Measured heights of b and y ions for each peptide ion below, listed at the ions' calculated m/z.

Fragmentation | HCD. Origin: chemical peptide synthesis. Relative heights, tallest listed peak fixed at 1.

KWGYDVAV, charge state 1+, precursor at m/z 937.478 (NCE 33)
118.0863 (0.02)[y1] 189.1234 (0.09)[y2]
288.1918 (0.04)[y3] 315.1815 (0.29)[b2]
372.2030 (0.22)[b3] 403.2187 (0.01)[y4]
535.2664 (0.35)[b4] 623.3035 (0.02)[y6]
650.2933 (1.00)[b5] 749.3617 (0.58)[b6]
809.3828 (0.07)[y7] 820.3988 (0.40)[b7]

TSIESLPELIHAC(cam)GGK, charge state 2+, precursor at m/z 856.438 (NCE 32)
189.0870 (0.09)[b2] 261.1557 (0.32)[y3]
302.1711 (0.09)[b3] 492.2235 (0.12)[y5]
541.2766 (0.11)[y10^2] 629.2824 (0.29)[y6]
855.4506 (0.11)[y8] 984.4931 (0.09)[y9]
1081.5459 (1.00)[y10] 1281.6620 (0.16)[y12]
1410.7046 (0.09)[y13]

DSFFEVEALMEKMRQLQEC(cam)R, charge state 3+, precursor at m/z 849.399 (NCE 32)
175.1190 (0.08)[y1] 203.0663 (0.15)[b2]
335.1496 (0.17)[y2] 350.1347 (0.29)[b3]
495.2509 (0.02)[y7^2] 497.2031 (0.09)[b4]
560.7711 (0.02)[y8^2] 624.8186 (0.11)[y9^2]
626.2457 (0.08)[b5] 689.3399 (0.08)[y10^2]
754.8602 (0.22)[y11^2] 811.4022 (0.29)[y12^2]
833.3934 (0.05)[y6] 846.9208 (0.60)[y13^2]
911.4421 (1.00)[y14^2] 960.9763 (0.99)[y15^2]
1025.4976 (0.96)[y16^2] 1099.0317 (0.70)[y17^2]
1172.5659 (0.10)[y18^2]

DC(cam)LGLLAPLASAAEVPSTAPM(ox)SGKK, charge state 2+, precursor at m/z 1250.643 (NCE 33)
276.0649 (0.20)[b2] 389.1489 (0.15)[b3]
419.2613 (0.06)[y4] 446.1704 (0.61)[b4]
559.2545 (0.59)[b5] 663.3494 (0.48)[y6]
672.3385 (0.36)[b6] 734.3865 (0.10)[y7]
743.3756 (0.30)[b7] 774.3903 (0.04)[y16^2]
835.4342 (0.09)[y8] 879.4587 (0.08)[y18^2]
914.9773 (0.07)[y19^2] 953.5125 (0.04)[b9]
1019.5190 (1.00)[y10] 1024.5496 (0.08)[b10]
1118.5874 (0.18)[y11] 1247.6300 (0.10)[y12]
1318.6671 (0.15)[y13] 1382.6985 (0.04)[b14]
1389.7042 (0.07)[y14] 1476.7363 (0.14)[y15]
1547.7734 (0.10)[y16] 1757.9102 (0.44)[y18]
1828.9473 (0.11)[y19]

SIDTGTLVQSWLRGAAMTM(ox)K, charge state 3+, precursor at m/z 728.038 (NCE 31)
147.1128 (0.28)[y1] 201.1234 (0.59)[b2]
316.1503 (0.28)[b3] 417.1980 (0.10)[b4]
634.3179 (0.13)[y11^2] 698.3472 (0.19)[y12^2]
747.8814 (0.38)[y13^2] 804.4235 (0.23)[y14^2]
854.9473 (0.19)[y15^2] 883.4580 (0.52)[y16^2]
933.9819 (0.33)[y17^2] 991.4954 (1.00)[y18^2]
994.5172 (0.04)[y9] 1002.5102 (0.05)[b10]
1188.5895 (0.04)[b11] 1395.6871 (0.05)[y12]

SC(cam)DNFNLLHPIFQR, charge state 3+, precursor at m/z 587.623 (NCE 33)
175.1190 (0.08)[y1] 248.0699 (0.24)[b2]
303.1775 (0.03)[y2] 330.6950 (0.08)[y5^2]
363.0969 (0.06)[b3] 399.2245 (0.17)[y6^2]
450.2459 (0.09)[y3] 455.7665 (0.04)[y7^2]
477.1398 (0.02)[b4] 512.3085 (0.06)[y8^2]
563.3300 (0.05)[y4] 569.3300 (0.13)[y9^2]
624.2083 (0.02)[b5] 642.8642 (0.12)[y10^2]
656.3112 (0.01)[b11^2] 660.3828 (1.00)[y5]
699.8857 (0.13)[y11^2] 738.2512 (0.01)[b6]
757.3992 (0.28)[y12^2] 797.4417 (0.42)[y6]
837.4145 (0.03)[y13^2] 851.3352 (0.01)[b7]
910.5258 (0.17)[y7] 964.4193 (0.01)[b8]
1023.6098 (0.05)[y8] 1137.6527 (0.04)[y9]
1284.7212 (0.01)[y10]

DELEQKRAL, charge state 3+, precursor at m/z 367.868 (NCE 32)
132.1019 (0.49)[y1] 245.0768 (0.24)[b2]
359.2401 (0.42)[y3] 372.7218 (0.33)[y6^2]
429.2638 (0.41)[y7^2] 487.3351 (0.62)[y4]
615.3937 (1.00)[y5] 744.4363 (0.74)[y6]

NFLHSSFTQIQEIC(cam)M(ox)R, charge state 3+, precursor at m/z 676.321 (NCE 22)
175.1190 (0.03)[y1] 262.1186 (0.03)[b2]
298.1382 (0.05)[y4^2] 322.1544 (0.03)[y2]
362.6595 (0.02)[y5^2] 417.2007 (0.02)[b7^2]
426.6888 (0.28)[y6^2] 467.7245 (0.10)[b8^2]
482.1850 (0.42)[y3] 483.2308 (0.29)[y7^2]
512.2616 (0.03)[b4] 531.7538 (0.57)[b9^2]
547.2601 (0.03)[y8^2] 588.2958 (0.38)[b10^2]
595.2690 (0.46)[y4] 597.7839 (0.03)[y9^2]
652.3251 (0.25)[b11^2] 686.3256 (0.03)[b6]
716.8464 (0.37)[b12^2] 724.3116 (0.73)[y5]
773.3884 (0.05)[b13^2] 833.3940 (0.14)[b7]
852.3702 (1.00)[y6] 883.4216 (0.03)[y14^2]
934.4418 (0.13)[b8] 965.4543 (0.24)[y7]
1062.5004 (0.71)[b9] 1093.5128 (0.02)[y8]
1175.5844 (0.24)[b10] 1303.6429 (0.02)[b11]

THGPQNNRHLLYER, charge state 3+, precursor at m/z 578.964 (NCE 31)
175.1190 (0.06)[y1] 239.1139 (0.30)[b2]
261.1270 (0.02)[b5^2] 296.1353 (0.05)[b3]
304.1616 (0.01)[y2] 453.2205 (0.01)[b8^2]
467.2249 (0.01)[y3] 521.7499 (0.01)[b9^2]
550.8016 (0.01)[y8^2] 578.2919 (0.01)[b10^2]
580.3090 (0.02)[y4] 607.8231 (0.01)[y9^2]
634.8340 (0.01)[b11^2] 671.8524 (0.01)[y10^2]
693.3930 (0.01)[y5] 716.3657 (0.01)[b12^2]
720.3787 (0.17)[y11^2] 748.8895 (1.00)[y12^2]
780.8870 (0.01)[b13^2] 817.4189 (0.01)[y13^2]
830.4519 (0.02)[y6]

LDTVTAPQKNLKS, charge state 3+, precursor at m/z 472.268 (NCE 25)
106.0499 (0.03)[y1] 174.1181 (0.01)[y3^2]
229.1183 (0.58)[b2] 234.1448 (0.09)[y2]
295.1870 (0.01)[y5^2] 330.1660 (0.10)[b3]
347.2289 (0.02)[y3] 359.2163 (0.01)[y6^2]
407.7427 (0.34)[y7^2] 429.2344 (0.01)[b4]
443.2613 (0.10)[y8^2] 461.2718 (0.02)[y4]
493.7851 (0.47)[y9^2] 530.2820 (0.01)[b5]
543.3193 (0.26)[y10^2] 589.3668 (0.02)[y5]
593.8431 (1.00)[y11^2] 601.3192 (0.01)[b6]
651.3566 (0.66)[y12^2] 655.3774 (0.01)[b12^2]
717.4254 (0.01)[y6] 814.4781 (0.19)[y7]
885.5153 (0.04)[y8] 954.5255 (0.02)[b9]
986.5629 (0.08)[y9] 1068.5684 (0.03)[b10]
1085.6313 (0.01)[y10]

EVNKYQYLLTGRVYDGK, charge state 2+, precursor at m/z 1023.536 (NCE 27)
204.1343 (0.15)[y2] 229.1183 (0.03)[b2]
319.1612 (0.11)[y3] 343.1612 (0.06)[b3]
471.2562 (0.09)[b4] 482.2245 (0.09)[y4]
581.2930 (0.05)[y5] 634.3195 (0.18)[b5]
737.3940 (0.04)[y6] 762.3781 (0.09)[b6]
794.4155 (0.14)[y7] 852.4594 (0.11)[y14^2]
895.4632 (0.27)[y8] 909.4809 (0.31)[y15^2]
921.9729 (1.00)[b15^2] 925.4414 (0.06)[b7]
950.4836 (0.18)[b16^2] 959.0151 (0.10)[y16^2]
1008.5472 (0.27)[y9] 1038.5255 (0.08)[b8]
1121.6313 (0.21)[y10] 1151.6095 (0.09)[b9]
1252.6572 (0.06)[b10] 1284.6947 (0.22)[y11]
1412.7533 (0.25)[y12] 1564.8481 (0.05)[b13]
1575.8165 (0.22)[y13]

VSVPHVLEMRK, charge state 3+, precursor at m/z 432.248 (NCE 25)
147.1128 (0.09)[y1] 187.1077 (0.10)[b2]
260.6476 (0.01)[b5^2] 286.1761 (0.01)[b3]
303.2139 (0.01)[y2] 310.1818 (0.01)[b6^2]
388.2284 (0.01)[y6^2] 434.2544 (0.03)[y3]
456.7578 (0.15)[y7^2] 505.2842 (1.00)[y8^2]
520.2878 (0.02)[b5] 554.8184 (0.26)[y9^2]
563.2970 (0.03)[y4] 598.3344 (0.70)[y10^2]
676.3810 (0.09)[y5] 775.4495 (0.07)[y6]
912.5084 (0.02)[y7] 1009.5612 (0.03)[y8]

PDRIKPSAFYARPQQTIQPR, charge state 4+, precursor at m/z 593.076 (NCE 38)
175.1190 (0.18)[y1] 213.0870 (0.05)[b2]
272.1717 (0.19)[y2] 305.6872 (0.18)[b5^2]
354.2136 (0.13)[b6^2] 369.1881 (0.29)[b3]
397.7296 (0.10)[b7^2] 400.2303 (0.09)[y3]
433.2481 (0.09)[b8^2] 482.2722 (0.10)[b4]
484.2696 (0.09)[y8^2] 506.7823 (0.04)[b9^2]
513.3143 (0.30)[y4] 562.3202 (0.05)[y9^2]
585.9811 (0.04)[b15^3] 587.3128 (0.03)[y15^3]
597.8387 (0.53)[y10^2] 610.3671 (0.56)[b5]
614.3621 (0.10)[y5] 619.6637 (0.03)[b16^3]
679.3704 (1.00)[y11^2] 742.4206 (0.09)[y6]
750.4095 (0.04)[b13^2] 752.9046 (0.97)[y12^2]
758.0818 (0.07)[y19^3] 788.4232 (0.55)[y13^2]
814.4388 (0.03)[b14^2] 831.9391 (0.61)[y14^2]
865.4890 (0.06)[b8] 870.4792 (0.04)[y7]
880.4656 (0.32)[y15^2] 967.5320 (0.31)[y8]

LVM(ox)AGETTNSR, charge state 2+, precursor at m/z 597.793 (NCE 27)
175.1190 (0.01)[y1] 213.1598 (0.26)[b2]
262.1510 (0.03)[y2] 360.1952 (0.35)[b3]
376.1939 (0.04)[y3] 431.2323 (0.09)[b4]
477.2416 (0.09)[y4] 488.2537 (0.04)[b5]
491.7166 (1.00)[y9^2] 541.2507 (0.22)[y10^2]
578.2892 (0.20)[y5] 617.2963 (0.04)[b6]
707.3318 (0.14)[y6] 718.3440 (0.01)[b7]
764.3533 (0.60)[y7] 835.3904 (0.64)[y8]
982.4258 (0.56)[y9] 1081.4943 (0.02)[y10]